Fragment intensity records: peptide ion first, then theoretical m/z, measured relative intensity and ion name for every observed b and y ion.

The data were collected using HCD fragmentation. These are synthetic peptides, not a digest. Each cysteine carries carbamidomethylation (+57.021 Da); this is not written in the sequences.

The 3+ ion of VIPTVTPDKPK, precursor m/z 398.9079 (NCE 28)
147.113:4 = y1
213.160:36 = b2
244.166:24 = y2
292.674:13 = y5++
343.198:6 = y6++
372.261:19 = y3
392.732:2 = y7++
443.256:10 = y8++
487.287:9 = y4
491.782:100 = y9++
548.324:2 = y10++
584.340:74 = y5
685.388:49 = y6
784.456:46 = y7
885.504:35 = y8

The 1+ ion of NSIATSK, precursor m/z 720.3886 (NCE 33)
147.113:22 = y1
202.082:70 = b2
234.145:45 = y2
315.166:100 = b3
335.193:95 = y3
386.203:49 = b4
406.230:97 = y4
487.251:10 = b5
519.314:29 = y5
574.283:2 = b6
606.346:15 = y6

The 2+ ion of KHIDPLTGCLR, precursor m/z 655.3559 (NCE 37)
175.119:7 = y1
266.161:9 = b2
288.203:1 = y2
379.245:4 = b3
494.272:4 = b4
505.255:3 = y4
591.308:5 = y10++
606.303:3 = y5
719.387:2 = y6
816.440:100 = y7
931.467:22 = y8
1044.551:18 = y9
1181.609:1 = y10

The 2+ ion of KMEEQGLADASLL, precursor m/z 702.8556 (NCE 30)
132.102:29 = y1
245.186:95 = y2
260.143:4 = b2
332.218:9 = y3
352.158:5 = b6++
389.185:14 = b3
403.255:3 = y4
408.700:18 = b7++
444.218:15 = b8++
501.732:42 = b9++
518.228:13 = b4
537.250:18 = b10++
580.766:23 = b11++
637.308:4 = b12++
646.286:21 = b5
703.308:17 = b6
816.392:72 = b7
887.429:63 = b8
1002.456:55 = b9
1073.493:37 = b10
1160.525:100 = b11
1273.609:14 = b12

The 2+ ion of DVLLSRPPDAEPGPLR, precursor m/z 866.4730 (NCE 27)
175.119:15 = y1
215.103:6 = b2
328.187:13 = b3
385.256:2 = y3
441.271:5 = b4
524.775:8 = y10++
539.330:100 = y5
602.825:2 = y11++
684.404:26 = b6
739.410:89 = y7
759.425:4 = y14++
808.960:87 = y15++
878.509:3 = b8
993.536:73 = b9
1048.542:34 = y10
1064.573:3 = b10
1193.616:52 = b11

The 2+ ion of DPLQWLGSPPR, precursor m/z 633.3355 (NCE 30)
175.119:4 = y1
213.087:23 = b2
272.172:5 = y2
326.171:27 = b3
369.224:34 = y3
454.230:35 = b4
456.257:12 = y4
470.754:2 = y8++
513.278:76 = y5
575.822:4 = y10++
626.362:60 = y6
640.309:19 = b5
753.393:11 = b6
810.414:2 = b7
812.441:100 = y7
897.446:4 = b8
940.500:51 = y8
1053.584:12 = y9

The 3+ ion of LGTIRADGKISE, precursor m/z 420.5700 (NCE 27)
148.060:8 = y1
171.113:10 = b2
235.092:14 = y2
272.160:2 = b3
348.177:5 = y3
364.208:2 = b7++
438.233:2 = y8++
456.767:12 = b9++
494.775:6 = y9++
533.293:3 = y5
545.299:28 = y10++
573.809:100 = y11++
912.526:7 = b9

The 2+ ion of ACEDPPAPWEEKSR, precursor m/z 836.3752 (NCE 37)
175.119:9 = y1
232.075:34 = b2
262.151:6 = y2
361.118:6 = b3
390.246:12 = y3
466.235:36 = y7++
476.145:6 = b4
501.754:7 = y8++
519.289:14 = y4
550.280:19 = y9++
573.197:3 = b5
598.807:100 = y10++
648.331:11 = y5
741.287:6 = b7
834.410:9 = y6
931.463:86 = y7
1002.500:24 = y8
1099.553:67 = y9
1196.606:87 = y10